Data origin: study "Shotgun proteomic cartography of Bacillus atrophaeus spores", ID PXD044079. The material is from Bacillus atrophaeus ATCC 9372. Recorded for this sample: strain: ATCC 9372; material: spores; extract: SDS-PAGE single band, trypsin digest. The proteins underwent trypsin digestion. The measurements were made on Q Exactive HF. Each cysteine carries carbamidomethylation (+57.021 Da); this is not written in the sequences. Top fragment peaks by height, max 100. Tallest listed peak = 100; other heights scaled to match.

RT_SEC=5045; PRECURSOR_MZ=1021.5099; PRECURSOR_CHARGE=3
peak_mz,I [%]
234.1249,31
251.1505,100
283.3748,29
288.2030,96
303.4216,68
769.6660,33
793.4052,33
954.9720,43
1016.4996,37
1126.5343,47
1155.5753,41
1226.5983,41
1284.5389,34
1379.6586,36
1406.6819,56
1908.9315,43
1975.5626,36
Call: IHTSTATVACLPEAEEVEVDIHEKDIR
How sure: 0.60
Could also be: another sequence or form (0.40)
Explained peaks:
288.2030  y2 +IR
1126.5343  y19^2
1226.5983  y21^2 +TV
1406.6819  y25^2
251.1505  b2 +IH
1155.5753  b11
793.4052  b8-18
1379.6586  b25-17^2